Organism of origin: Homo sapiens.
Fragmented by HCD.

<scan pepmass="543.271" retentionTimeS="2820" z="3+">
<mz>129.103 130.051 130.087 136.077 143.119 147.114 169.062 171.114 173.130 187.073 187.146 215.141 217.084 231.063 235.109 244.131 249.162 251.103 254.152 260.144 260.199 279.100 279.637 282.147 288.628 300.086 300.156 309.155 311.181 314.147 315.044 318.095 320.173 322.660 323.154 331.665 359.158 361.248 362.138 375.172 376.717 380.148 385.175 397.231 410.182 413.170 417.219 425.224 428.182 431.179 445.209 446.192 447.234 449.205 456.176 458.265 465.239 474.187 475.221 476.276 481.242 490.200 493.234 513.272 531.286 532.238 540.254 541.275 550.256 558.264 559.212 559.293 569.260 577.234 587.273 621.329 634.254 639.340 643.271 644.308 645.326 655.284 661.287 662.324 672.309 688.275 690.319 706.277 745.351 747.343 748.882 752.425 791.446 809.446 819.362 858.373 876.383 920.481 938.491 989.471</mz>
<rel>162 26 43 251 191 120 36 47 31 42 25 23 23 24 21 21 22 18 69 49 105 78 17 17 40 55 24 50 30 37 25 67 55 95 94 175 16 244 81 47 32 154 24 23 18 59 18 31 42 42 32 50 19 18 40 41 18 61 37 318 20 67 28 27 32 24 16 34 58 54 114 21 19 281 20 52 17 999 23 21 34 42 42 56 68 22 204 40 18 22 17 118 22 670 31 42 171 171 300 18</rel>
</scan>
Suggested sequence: MKDDSIEGIYDTLK
Confidence: 99%
Formula: C70H114N16O26S
Explained intensity: 76%
Protein: Ribonucleoside-diphosphate reductase large subunit (RRM1, P23921)
Position in protein: 223-236
Peak identities: y1+ 147.114, y2+ 260.199, y3+ 361.248, y4+ 476.276, y5+ 639.340, y5++ 320.173, y6+ 752.425, y6++ 376.717, y7+ 809.446, y8+ 938.491, y13++ 748.882, b2+ 260.144, b3+ 375.172, b4+ 490.200, b5+ 577.234, b6+ 690.319, b7+ 819.362, b7++ 410.182, b8+ 876.383, b9+ 989.471, y1-H2O+ 129.103, y1-NH3+ 130.087, y4-H2O+ 458.265, y5-H2O+ 621.329, y8-H2O+ 920.481, b6-H2O+ 672.309, b8-H2O+ 858.373, a6+ 662.324, int(GI-CO) 143.119, int(EG-H2O) 169.062, int(GI) 171.114, int(EG) 187.073, int(TL-CO) 187.146, int(TL) 215.141, int(DT) 217.084, int(DD) 231.063, int(KD) 244.131, int(YD-CO) 251.103, int(YD) 279.100, int(IEG-H2O) 282.147, int(DDS-H2O) 300.086, int(IEG) 300.156, int(DDS) 318.095, int(KDD) 359.158, int(YDT-H2O) 362.138, int(YDT) 380.148, int(DDSI) 431.179, int(KDDS) 446.192, int(GIYD) 449.205, int(IYDT) 493.234, Imm-Y 136.077